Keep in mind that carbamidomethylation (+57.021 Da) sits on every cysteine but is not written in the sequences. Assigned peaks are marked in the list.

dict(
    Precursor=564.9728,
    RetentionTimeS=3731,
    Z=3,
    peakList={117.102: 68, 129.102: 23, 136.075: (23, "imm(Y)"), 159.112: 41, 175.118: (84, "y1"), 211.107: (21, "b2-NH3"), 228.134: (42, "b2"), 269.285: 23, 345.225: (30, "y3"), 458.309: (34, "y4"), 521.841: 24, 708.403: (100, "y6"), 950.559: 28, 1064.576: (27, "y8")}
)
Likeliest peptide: VQSVSQNK[+114.0429]SYLAVR (confidence 0.99)
Modifications: a diglycine remnant of ubiquitin on K8 | Formula: C72H121N23O24 | Calculated monoisotopic mass: 1691.8955 Da | Intensity explained: 63% | Species: Homo sapiens | Observed mass: 1691.897 Da | Order taken from the database: V1-Q2, S3-Q6, N7-K8, S9-Y10, A12-V13

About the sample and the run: Taxonomy: Homo sapiens. Enzyme: trypsin. MS used: Q Exactive.